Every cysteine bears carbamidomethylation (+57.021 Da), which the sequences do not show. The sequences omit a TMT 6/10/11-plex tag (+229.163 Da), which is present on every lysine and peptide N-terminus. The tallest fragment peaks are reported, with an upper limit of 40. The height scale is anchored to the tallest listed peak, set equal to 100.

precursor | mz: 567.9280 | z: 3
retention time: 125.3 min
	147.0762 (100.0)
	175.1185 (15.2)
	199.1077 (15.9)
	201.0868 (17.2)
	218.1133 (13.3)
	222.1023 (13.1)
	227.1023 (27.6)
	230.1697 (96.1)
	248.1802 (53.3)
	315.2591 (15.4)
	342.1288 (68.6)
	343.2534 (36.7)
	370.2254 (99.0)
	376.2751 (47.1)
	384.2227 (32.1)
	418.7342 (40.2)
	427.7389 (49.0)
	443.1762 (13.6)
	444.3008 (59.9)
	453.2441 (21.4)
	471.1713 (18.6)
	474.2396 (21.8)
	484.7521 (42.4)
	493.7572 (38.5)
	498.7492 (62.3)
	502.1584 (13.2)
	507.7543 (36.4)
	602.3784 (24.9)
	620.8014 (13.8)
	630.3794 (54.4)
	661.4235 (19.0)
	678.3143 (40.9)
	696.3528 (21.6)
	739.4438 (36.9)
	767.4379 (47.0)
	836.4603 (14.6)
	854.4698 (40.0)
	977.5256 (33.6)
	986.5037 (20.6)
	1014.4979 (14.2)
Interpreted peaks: 147.0762 is y1; 199.1077 is internal PE-CO; 201.0868 is y2-NH3; 218.1133 is y2; 227.1023 is internal PE; 230.1697 is intact tag; 315.2591 is a1; 342.1288 is internal PED; 343.2534 is b1; 384.2227 is b4 2+; 418.7342 is b5-H2O 2+; 427.7389 is b5 2+; 444.3008 is b2; 471.1713 is internal PEDE; 498.7492 is b6-H2O 2+; 502.1584 is internal CPED; 507.7543 is b6 2+; 620.8014 is b8 2+; 630.3794 is b3; 678.3143 is b9 2+; 739.4438 is a4; 767.4379 is b4; 836.4603 is b5-H2O; 854.4698 is b5; 986.5037 is a6; 1014.4979 is b6
Shortlist:
  LTWHSCPEDEAQ (99%)
Elemental formula: C70[13C]4H109N18[15N]O25S | Theoretical neutral mass: 1700.7667 Da | Share of listed intensity explained: 68% | Cleavages seen: 10 of 11 | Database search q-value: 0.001 | Taxon: Homo sapiens | Residues the ladder does not order: P7-E8

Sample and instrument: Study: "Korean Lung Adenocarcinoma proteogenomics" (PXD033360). This sample is of Homo sapiens origin. Experimental condition: material: lung tissue; clinical group: never-smoker lung adenocarcinoma without EGFR or ALK alteration; extract: tryptic peptides, high-pH reversed-phase fraction, global proteome; fraction: 11. Digestion enzyme: trypsin. Fragment spectra were generated by HCD and measured on Q Exactive.